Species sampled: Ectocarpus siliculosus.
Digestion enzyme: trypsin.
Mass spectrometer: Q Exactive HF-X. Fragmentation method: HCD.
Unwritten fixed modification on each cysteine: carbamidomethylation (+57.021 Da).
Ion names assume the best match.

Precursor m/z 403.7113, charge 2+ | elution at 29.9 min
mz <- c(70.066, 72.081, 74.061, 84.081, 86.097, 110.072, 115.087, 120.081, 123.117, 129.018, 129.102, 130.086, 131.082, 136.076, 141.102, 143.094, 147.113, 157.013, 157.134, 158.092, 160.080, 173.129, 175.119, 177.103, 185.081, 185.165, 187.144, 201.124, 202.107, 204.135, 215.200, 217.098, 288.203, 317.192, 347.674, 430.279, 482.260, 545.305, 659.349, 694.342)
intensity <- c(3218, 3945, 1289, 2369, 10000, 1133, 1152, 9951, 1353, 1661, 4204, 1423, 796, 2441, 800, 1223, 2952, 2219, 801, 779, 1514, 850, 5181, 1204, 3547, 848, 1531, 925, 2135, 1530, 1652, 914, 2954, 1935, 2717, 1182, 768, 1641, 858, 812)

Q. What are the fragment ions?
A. 86.10 is Imm-L/I, 120.08 is Imm-F, 158.09 is y1-NH3, 175.12 is y1, 317.19 is y3, 430.28 is y4, 545.31 is y5, 659.35 is y6

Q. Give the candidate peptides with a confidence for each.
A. {"FNDLAAR": 0.99}

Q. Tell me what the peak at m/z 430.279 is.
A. m/z 430.279 corresponds to y4, i.e. the last 4 residues (LAAR), charge 1+.

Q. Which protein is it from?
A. VDE lipocalin domain-containing protein (VDR, D7FSB2), residues 92 to 98.

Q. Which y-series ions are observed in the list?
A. y1, y3, y4, y5 and y6.

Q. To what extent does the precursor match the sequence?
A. -0.3 ppm, based on a calculated m/z of 403.7114.